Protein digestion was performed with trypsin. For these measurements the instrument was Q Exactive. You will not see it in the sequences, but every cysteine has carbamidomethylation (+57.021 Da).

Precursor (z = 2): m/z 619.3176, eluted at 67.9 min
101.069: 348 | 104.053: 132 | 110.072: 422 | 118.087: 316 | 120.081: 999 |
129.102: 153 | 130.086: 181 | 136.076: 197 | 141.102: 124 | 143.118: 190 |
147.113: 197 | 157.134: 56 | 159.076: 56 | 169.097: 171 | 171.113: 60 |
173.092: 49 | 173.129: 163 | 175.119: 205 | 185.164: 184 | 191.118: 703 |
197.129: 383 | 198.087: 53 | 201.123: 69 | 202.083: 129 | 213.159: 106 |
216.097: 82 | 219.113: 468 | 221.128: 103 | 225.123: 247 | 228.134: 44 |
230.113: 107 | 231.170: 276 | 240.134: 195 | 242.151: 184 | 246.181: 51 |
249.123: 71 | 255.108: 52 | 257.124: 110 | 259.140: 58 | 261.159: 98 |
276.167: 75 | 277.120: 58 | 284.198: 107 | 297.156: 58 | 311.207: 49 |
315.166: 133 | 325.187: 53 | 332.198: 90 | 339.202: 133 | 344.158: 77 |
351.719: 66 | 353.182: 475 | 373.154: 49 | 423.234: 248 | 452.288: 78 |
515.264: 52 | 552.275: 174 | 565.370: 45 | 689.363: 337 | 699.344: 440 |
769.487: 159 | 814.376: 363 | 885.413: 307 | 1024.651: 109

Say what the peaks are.
y1 +R (175.119), y2 +T (276.167), y3 +F (423.234), y4 +E (552.275), y5 +F (699.344), y6 +D (814.376), y7 +A (885.413), b2 +(-17.03)-QL (225.123), y2-NH3 (259.140), a2 (197.129), internal-KAD (315.166), imm. F (120.081)

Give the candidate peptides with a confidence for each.
(-17.03)-QLKADFEFTR [firm, 99%]

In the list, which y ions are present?
y1, y2, y3, y4, y5, y6 and y7.

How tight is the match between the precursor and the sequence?
Calculated m/z 619.3142 implies an error of +5.5 ppm.

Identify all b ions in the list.
b2.

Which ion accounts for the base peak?
You are looking at imm. F at m/z 120.081, which corresponds to the immonium ion of phenylalanine.